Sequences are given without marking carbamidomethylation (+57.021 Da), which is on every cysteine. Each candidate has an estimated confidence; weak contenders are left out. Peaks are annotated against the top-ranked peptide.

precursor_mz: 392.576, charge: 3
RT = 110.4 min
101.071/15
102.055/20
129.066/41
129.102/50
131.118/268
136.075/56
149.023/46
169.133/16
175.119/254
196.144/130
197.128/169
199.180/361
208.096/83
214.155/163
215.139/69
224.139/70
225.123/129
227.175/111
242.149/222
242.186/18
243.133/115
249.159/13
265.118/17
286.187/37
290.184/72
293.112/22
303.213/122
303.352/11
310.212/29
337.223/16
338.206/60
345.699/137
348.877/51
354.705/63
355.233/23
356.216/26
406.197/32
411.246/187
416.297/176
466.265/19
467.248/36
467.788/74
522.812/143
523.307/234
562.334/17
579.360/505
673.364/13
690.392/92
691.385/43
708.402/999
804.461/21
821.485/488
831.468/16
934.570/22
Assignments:
- 101.071: imm. Q
- 102.055: imm. E
- 136.075: imm. Y
- 175.119: y1
- 199.180: int(II-CO)
- 214.155: a2
- 215.139: int(IE-CO)
- 224.139: b2-H2O
- 225.123: b2-NH3
- 227.175: int(II)
- 242.149: b2
- 242.186: int(LK)
- 243.133: int(IE)
- 265.118: int(EY-CO)
- 286.187: y2-NH3
- 290.184: y4 2+
- 293.112: int(EY)
- 303.213: y2
- 337.223: b3-H2O
- 338.206: b3-NH3
- 345.699: y5-H2O 2+
- 354.705: y5 2+
- 355.233: b3
- 356.216: int(IIE)
- 406.197: int(IEY)
- 411.246: y6 2+
- 416.297: y3
- 467.788: y7 2+
- 522.812: y8-H2O 2+
- 523.307: y8-NH3 2+
- 562.334: y4-NH3
- 579.360: y4
- 690.392: y5-H2O
- 708.402: y5
- 804.461: y6-NH3
- 821.485: y6
- 934.570: y7
Possible peptides:
1) LQIIEYLKR [near certain]
Modifications: none; Formula: C55H94N14O14; Monoisotopic mass: 1174.7074 Da; Intensity explained: 83%; Source protein: peptidylprolyl isomerase (NAMH_0627, B9L8T5); Location: 257-265

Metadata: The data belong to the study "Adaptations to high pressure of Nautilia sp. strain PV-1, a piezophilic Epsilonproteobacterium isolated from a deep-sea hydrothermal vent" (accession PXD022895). Source organism: Nautilia sp. PV-1. Digestion: trypsin. Mass spectrometer used: Q Exactive HF.